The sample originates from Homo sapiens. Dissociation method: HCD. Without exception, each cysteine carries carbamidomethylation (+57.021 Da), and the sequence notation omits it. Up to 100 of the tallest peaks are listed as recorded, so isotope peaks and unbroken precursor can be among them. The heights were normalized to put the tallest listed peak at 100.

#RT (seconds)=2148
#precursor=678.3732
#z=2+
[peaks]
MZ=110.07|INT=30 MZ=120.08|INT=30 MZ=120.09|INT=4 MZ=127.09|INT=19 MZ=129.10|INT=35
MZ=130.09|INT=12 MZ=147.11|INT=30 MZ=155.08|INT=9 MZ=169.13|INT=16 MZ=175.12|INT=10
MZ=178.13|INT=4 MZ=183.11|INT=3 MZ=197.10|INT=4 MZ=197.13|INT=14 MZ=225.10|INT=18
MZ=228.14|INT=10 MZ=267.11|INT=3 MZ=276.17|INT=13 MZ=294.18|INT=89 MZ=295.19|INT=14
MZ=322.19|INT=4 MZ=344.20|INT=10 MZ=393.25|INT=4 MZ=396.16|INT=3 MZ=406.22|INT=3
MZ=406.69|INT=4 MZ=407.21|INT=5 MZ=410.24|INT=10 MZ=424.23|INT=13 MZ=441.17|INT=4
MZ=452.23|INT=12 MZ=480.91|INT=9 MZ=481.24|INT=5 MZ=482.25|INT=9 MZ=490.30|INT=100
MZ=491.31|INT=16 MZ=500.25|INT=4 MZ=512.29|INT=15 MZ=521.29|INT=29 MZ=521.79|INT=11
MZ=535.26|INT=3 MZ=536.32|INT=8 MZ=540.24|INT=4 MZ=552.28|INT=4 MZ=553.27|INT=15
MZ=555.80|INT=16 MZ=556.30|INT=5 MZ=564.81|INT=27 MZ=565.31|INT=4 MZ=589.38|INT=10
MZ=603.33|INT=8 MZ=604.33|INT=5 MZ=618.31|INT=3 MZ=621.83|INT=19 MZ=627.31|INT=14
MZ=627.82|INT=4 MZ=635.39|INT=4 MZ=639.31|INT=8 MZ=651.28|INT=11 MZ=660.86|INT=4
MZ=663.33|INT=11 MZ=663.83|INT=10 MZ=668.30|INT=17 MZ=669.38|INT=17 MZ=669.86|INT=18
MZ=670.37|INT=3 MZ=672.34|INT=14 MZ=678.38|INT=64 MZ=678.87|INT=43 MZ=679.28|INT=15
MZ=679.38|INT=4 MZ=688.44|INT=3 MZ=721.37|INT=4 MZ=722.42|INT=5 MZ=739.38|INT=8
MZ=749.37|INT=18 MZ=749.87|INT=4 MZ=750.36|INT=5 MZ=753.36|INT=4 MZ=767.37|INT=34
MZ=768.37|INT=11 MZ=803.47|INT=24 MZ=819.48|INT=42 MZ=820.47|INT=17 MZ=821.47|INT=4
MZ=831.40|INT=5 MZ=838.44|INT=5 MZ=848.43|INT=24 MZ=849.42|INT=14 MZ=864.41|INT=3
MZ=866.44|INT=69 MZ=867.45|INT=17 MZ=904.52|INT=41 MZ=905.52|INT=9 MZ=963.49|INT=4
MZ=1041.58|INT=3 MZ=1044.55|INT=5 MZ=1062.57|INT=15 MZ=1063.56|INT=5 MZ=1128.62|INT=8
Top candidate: LNSHTDVVPVFK (near certain, 99%)
Formula: C62H98N16O18; Calculated mass: 1354.7245 Da; Precursor error: +5.4 ppm; Matched intensity: 77%; Backbone bonds with an ion: 11 of 11; Protein match: Aminoacylase-1 (ACY1, Q03154); Position in protein: 77-88; Organism: Homo sapiens; Order taken from the database: none
Fragment annotation: y1 at 147.11, y2 at 294.18, y3 at 393.25, y4 at 490.30, y5 at 589.38, y6 at 688.44, y7 at 803.47, y8 at 904.52, y9 at 1041.58, y9++ at 521.29, y10 at 1128.62, y10++ at 564.81, y11++ at 621.83, b2 at 228.14, b4 at 452.23, b5 at 553.27, b6 at 668.30, b7 at 767.37, b8 at 866.44, b9 at 963.49, b9++ at 482.25, b10 at 1062.57, y1-H2O at 129.10, y1-NH3 at 130.09, y2-H2O at 276.17, y9-H2O++ at 512.29, y10-H2O++ at 555.80, b5-H2O at 535.26, b6-NH3 at 651.28, b7-H2O at 749.37, b8-H2O at 848.43, b8-NH3 at 849.42, b10-H2O at 1044.55, a4 at 424.23, a8 at 838.44, precursor-NH3++ at 669.86, precursor++ at 678.38, int VP-CO at 169.13, int SH-CO at 197.10, int VP at 197.13, int SH at 225.10, int PVF at 344.20, int SHTD at 441.17, immonium H at 110.07, immonium F at 120.08, y2 13C at 295.19, y4 13C at 491.31, y9++ 13C at 521.79, y10-H2O++ 13C at 556.30, y10++ 13C at 565.31, precursor-NH3++ 13C at 670.37, precursor++ 13C at 678.87, precursor++ 13C2 at 679.38, b7 13C at 768.37, b8 13C at 867.45, y8 13C at 905.52